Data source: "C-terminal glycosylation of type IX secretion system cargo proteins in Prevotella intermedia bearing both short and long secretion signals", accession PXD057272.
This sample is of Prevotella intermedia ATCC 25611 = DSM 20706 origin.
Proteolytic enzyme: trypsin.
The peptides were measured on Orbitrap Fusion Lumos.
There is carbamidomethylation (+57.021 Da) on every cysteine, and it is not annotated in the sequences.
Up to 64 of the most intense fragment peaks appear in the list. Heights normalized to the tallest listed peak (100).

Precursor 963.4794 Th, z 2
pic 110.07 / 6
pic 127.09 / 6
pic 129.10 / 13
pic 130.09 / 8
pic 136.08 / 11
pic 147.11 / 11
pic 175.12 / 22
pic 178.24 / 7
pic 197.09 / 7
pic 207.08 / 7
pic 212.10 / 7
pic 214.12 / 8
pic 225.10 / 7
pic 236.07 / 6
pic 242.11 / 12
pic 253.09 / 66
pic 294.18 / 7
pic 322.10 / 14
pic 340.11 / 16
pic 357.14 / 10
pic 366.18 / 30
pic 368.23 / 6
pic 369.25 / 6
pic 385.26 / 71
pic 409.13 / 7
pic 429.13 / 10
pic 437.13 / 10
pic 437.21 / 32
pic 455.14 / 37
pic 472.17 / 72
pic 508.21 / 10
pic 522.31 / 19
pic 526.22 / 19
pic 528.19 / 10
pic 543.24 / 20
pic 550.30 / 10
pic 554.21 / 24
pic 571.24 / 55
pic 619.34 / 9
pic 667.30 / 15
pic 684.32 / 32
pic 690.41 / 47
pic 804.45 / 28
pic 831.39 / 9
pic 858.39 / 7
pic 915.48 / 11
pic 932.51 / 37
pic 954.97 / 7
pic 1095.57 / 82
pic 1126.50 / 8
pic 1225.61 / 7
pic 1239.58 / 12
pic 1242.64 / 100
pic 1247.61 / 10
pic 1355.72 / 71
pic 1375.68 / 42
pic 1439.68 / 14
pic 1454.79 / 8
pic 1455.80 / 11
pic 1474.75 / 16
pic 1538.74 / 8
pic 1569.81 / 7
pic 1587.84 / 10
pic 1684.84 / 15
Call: [+26.0157]-QSDDVLFYQNPAHPLR 0.85
Mods: an acetaldehyde adduct on the N-terminus; Matched intensity: 67%; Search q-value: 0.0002; Measured neutral mass: 1924.944 Da; Order not fixed by the main ion series: Q1-S2, P11-A12, P14-L15
Ion assignments: y10+ 1242.64, y9+ 1095.57, b4+ 472.17, y11+ 1355.72, y3+ 385.26, b5+ 571.24, y6+ 690.41, y8+ 932.51, b4-NH3+ 455.14, b6+ 684.32, y7+ 804.45, b5-NH3+ 554.21, y1+ 175.12, a5+ 543.24, y4+ 522.31, b3-NH3+ 340.11, b6-NH3+ 667.30, y14+ 1684.84, b2+ 242.11, y12+ iso1 1455.80, immonium Y 136.08, y8-NH3+ 915.48, b3+ 357.14, b7+ 831.39, y12+ 1454.79, a2+ 214.12, parent-NH3++ 954.97, internal NP 212.10, y13+ 1569.81, y10-NH3+ 1225.61, y3-NH3+ 368.23, immonium H 110.07, a1+ 127.09